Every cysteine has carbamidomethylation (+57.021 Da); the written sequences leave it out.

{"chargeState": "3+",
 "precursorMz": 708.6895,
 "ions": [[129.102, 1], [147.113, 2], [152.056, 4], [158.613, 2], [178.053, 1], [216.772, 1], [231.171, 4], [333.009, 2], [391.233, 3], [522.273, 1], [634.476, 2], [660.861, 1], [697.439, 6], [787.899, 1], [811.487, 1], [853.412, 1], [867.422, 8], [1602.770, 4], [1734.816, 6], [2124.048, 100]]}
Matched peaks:
- y1, 147.113
- y3, 391.233
- y4, 522.273
- b13, 1602.770
- b14²⁺, 867.422
- y1-H2O, 129.102
- prec, 2124.048
Likeliest peptide: RFQDEEVQRDVSIMPFK
Probability correct: 0.60

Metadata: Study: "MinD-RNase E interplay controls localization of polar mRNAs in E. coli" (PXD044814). The sample is from Escherichia coli. Digestion of the proteins employed trypsin. Mass spectrometer used: Q Exactive Plus. Charge deconvolution was applied to those fragments whose charge was readable.